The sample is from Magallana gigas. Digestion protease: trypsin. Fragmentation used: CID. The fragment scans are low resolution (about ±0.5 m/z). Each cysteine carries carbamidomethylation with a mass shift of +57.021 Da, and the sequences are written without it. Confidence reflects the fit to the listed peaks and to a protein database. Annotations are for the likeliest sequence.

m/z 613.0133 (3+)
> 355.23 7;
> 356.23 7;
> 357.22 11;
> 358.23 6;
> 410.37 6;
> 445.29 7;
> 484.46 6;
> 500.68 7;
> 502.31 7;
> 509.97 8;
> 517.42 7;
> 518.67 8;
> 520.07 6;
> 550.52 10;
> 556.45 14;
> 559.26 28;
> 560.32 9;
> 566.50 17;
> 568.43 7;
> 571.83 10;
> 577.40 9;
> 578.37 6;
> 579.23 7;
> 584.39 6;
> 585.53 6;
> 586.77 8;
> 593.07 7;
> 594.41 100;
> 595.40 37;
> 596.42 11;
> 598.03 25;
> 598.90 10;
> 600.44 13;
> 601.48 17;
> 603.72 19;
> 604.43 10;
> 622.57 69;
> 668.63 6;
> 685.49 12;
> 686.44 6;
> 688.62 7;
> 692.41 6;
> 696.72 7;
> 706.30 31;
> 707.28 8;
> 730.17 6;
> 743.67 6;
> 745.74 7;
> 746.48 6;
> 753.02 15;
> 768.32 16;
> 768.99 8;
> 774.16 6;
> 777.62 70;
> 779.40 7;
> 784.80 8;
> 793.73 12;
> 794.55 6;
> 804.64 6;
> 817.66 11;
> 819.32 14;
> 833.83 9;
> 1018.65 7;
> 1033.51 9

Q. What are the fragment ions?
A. 410.37 = y9²⁺ | 445.29 = y5 | 502.31 = y6 | 509.97 = b10²⁺ | 517.42 = y11²⁺ | 559.26 = y7 | 560.32 = y7 13C | 566.50 = b11²⁺ | 577.40 = b6-NH3 | 594.41 = b6 | 595.40 = b6 13C | 622.57 = y13²⁺ | 706.30 = y8 | 707.28 = y8 13C | 774.16 = b16²⁺ | 777.62 = y16²⁺ | 804.64 = b8 | 817.66 = b17²⁺ | 819.32 = y9 | 833.83 = y17²⁺ | 1018.65 = b10 | 1033.51 = y11

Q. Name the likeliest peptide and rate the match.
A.
* AVLPNVPITLIM(ox)GGPGSGK | almost certain

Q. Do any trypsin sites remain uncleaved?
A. It has none.